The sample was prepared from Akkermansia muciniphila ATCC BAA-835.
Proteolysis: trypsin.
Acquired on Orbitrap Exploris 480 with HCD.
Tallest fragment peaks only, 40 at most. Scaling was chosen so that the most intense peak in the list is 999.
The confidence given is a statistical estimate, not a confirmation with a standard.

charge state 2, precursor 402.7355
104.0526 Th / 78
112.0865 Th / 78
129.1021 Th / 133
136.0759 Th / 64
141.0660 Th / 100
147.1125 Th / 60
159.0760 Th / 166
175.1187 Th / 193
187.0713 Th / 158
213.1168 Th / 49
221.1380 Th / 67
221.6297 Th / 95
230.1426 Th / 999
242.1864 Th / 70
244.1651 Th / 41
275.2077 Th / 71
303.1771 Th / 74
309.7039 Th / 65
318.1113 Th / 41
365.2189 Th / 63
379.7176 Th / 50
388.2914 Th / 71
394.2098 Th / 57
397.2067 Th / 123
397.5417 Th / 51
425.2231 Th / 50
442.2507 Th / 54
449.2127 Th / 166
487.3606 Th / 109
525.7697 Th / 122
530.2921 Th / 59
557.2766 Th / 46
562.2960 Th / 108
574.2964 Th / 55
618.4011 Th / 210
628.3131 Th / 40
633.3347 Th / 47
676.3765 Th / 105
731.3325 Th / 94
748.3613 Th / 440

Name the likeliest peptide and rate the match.
GEMVLKK
Reliability: 99%
Alternative assignments: nothing close

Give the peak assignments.
147.1125 is y1 | 275.2077 is y2 | 388.2914 is y3 | 487.3606 is y4 | 618.4011 is y5 | 309.7039 is y5^2+ | 187.0713 is b2 | 318.1113 is b3 | 129.1021 is y1-H2O | 365.2189 is y6-H2O^2+ | 159.0760 is a2 | 104.0526 is imm M
Likely co-fragmented peptide: RYELADQRR, charge 3, m/z 402.88; its peaks: 175.1187 is y1 | 449.2127 is b3 | 562.2960 is b4 | 633.3347 is b5 | 748.3613 is b6